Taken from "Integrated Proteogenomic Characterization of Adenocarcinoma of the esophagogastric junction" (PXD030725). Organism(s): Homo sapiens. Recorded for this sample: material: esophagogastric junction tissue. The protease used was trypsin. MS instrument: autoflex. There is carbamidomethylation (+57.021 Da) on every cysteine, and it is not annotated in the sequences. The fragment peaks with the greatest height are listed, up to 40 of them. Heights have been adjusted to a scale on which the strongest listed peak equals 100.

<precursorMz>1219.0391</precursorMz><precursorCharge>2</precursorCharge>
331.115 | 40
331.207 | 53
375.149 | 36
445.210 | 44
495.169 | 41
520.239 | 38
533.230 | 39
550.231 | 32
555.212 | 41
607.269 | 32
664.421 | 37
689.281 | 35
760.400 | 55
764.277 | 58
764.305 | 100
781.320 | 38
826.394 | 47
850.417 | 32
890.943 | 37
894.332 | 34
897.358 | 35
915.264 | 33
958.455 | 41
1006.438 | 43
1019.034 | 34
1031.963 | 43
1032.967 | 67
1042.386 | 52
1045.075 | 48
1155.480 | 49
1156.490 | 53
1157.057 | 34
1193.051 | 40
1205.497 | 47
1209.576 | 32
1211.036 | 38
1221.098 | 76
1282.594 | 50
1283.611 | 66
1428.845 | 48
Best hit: DTASPYEMM[Oxidation]LPSEAGFAEYVGR
Confidence: 0.40
Competing matches: DTASPYEM[Oxidation]MLPSEAGFAEYVGR, probability 0.20
Observed mass: 2436.064 Da
Ion assignments, taking the likeliest candidate: y3 at 331.207 | y12 at 1282.594 | y18++ at 1031.963 | b4 at 375.149 | b7 at 764.305 | b9 at 1042.386 | b10 at 1155.480 | int M[Oxidation]LPS at 445.210 | int PYEMM[Oxidation]L at 781.320 | b10 13C at 1156.490